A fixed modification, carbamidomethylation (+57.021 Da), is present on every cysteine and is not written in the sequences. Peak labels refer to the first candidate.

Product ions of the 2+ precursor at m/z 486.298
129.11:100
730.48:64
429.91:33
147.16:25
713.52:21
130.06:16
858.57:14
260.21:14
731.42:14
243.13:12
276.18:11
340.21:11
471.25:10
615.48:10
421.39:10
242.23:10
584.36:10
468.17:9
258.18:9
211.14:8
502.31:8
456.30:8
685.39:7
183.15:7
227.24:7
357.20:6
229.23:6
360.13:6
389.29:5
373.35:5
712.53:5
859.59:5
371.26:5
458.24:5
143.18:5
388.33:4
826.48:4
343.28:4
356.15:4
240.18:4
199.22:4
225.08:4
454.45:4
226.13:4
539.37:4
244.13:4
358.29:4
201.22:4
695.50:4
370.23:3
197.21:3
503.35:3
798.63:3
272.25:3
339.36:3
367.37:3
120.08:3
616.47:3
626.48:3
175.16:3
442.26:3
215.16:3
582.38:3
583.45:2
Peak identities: 147.16 y1, 276.18 y2, 389.29 y3, 730.48 y6, 242.23 b2, 356.15 b3, 129.11 y1-H2O, 258.18 y2-H2O, 371.26 y3-H2O, 243.13 y4-H2O 2+, 712.53 y6-H2O, 713.52 y6-NH3, 826.48 y7-NH3, 225.08 b2-NH3, 339.36 b3-NH3, 731.42 y6 iso1
Interpretation: KINLNIEK
Match confidence: good
Explained intensity: 50%; Cleavages seen: 5 of 7; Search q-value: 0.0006; Source protein: RecBCD enzyme subunit RecC (recC, P57528); Protein positions: 892-899; Observed mass: 970.581 Da; Residues the ladder does not order: K1-I2, L4-N5

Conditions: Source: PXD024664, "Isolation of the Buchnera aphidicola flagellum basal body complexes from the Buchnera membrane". The sample was sourced from Buchnera aphidicola str. APS (Acyrthosiphon pisum). Conditions of this sample: strain: APS (symbiont of Acyrthosiphon pisum); material: Buchnera cells isolated from pea aphids; host: Acyrthosiphon pisum line LSR1, 4th instar. Enzyme used for proteolysis: trypsin. The instrument was Orbitrap Fusion. Low-resolution MS/MS; allow 0.5 m/z on fragment masses.